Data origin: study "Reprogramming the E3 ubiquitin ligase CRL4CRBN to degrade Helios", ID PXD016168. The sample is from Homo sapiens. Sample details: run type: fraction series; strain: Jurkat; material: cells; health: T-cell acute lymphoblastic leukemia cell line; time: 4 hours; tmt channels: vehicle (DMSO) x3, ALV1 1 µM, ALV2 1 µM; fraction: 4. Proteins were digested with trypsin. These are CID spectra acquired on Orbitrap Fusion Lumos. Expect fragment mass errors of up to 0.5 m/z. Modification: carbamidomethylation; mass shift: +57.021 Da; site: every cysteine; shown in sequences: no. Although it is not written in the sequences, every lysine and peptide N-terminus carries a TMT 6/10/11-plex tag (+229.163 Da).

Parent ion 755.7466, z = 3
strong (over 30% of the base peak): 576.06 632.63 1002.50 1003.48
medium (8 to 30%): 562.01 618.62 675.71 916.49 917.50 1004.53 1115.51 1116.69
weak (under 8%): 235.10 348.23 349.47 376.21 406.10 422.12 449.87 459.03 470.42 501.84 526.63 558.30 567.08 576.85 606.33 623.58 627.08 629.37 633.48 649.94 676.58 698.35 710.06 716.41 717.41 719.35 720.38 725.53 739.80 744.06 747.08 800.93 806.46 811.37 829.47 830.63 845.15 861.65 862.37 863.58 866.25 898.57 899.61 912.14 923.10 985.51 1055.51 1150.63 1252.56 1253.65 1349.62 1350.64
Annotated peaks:
| m/z | ion |
|---|---|
| 422.12 | y3 +CSR |
| 719.35 | y6 +LAI |
| 1002.50 | y9 +PGE |
| 501.84 | y9++ |
| 1115.51 | y10 +L |
| 558.30 | y10++ |
| 1252.56 | y11 +H |
| 1349.62 | y12 +P |
| 675.71 | y12++ |
| 629.37 | b5 |
| 716.41 | b6 +S |
| 829.47 | b7 +L |
| 916.49 | b8 +S |
| 1150.63 | b10 +PH |
| 576.06 | b10++ |
| 632.63 | b11++ +L |
| 618.62 | y11-NH3++ |
| 698.35 | b6-H2O |
| 811.37 | b7-H2O |
| 898.57 | b8-H2O |
| 720.38 | y6 iso1 |
| 899.61 | b8-H2O iso1 |
| 917.50 | b8 iso1 |
Best hit: GATGISLSPHLPGELAICSR
Match probability: 99%
PTMs: only the fixed ones | Chemical formula: C95[13C]4H166N27[15N]O30S | Calculated mass: 2264.2150 Da | Precursor mass error: +1.3 ppm | Backbone bonds with an ion: 9 of 19 | Source protein: TATA box-binding protein-associated factor RNA polymerase I subunit C (TAF1C, Q15572) | Residues: 338-357 | Neutral mass: 2264.218 Da